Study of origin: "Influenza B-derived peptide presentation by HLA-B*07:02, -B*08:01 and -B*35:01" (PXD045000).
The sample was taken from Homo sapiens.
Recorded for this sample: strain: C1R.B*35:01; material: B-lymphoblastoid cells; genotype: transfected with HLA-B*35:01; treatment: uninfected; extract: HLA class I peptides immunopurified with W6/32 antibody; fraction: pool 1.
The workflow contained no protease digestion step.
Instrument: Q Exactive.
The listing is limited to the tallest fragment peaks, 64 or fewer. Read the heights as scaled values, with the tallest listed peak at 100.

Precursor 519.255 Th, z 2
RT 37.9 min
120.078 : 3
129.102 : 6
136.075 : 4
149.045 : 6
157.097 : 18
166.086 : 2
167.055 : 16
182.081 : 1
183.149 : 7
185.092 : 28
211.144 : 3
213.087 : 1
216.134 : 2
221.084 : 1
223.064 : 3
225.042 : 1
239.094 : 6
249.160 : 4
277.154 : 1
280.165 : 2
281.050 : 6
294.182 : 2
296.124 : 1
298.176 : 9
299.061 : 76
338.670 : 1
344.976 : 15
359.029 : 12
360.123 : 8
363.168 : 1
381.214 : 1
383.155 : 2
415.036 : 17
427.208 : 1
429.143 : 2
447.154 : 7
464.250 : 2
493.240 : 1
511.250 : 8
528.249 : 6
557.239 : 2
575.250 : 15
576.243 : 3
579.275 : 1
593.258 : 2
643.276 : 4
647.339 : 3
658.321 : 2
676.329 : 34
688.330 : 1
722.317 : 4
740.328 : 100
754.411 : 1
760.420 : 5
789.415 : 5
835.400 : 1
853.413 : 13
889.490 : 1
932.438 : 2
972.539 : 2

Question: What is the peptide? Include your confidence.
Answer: SPIPDM(ox)SKF, probability 0.99

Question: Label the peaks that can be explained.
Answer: 157.097 a2 | 166.086 y1 | 185.092 b2 | 277.154 y2-NH3 | 280.165 b3-H2O | 294.182 y2 | 298.176 b3 | 360.123 PDM(ox) internal | 363.168 M(ox)SK internal | 381.214 y3 | 427.208 y7++ | 447.154 PDM(ox)S internal | 464.250 y4-CH4SO | 528.249 y4 | 575.250 PDM(ox)SK internal | 579.275 y5-CH4SO | 643.276 y5 | 676.329 y6-CH4SO | 722.317 y6-H2O | 740.328 y6 | 789.415 y7-CH4SO | 835.400 y7-H2O | 853.413 y7

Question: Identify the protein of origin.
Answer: Zinc finger CCHC domain-containing protein 8 (ZCCHC8, Q6NZY4), residues 658 to 666.

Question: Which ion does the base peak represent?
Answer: The ion y6 accounts for m/z 740.328: the last 6 residues (PDMSKF), charge 1+.

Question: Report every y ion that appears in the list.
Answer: y1, y2, y3, y4, y5, y6 and y7.

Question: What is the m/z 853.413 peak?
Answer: The peak at m/z 853.413 comes from y7, that is, the last 7 residues (IPDMSKF), charge 1+.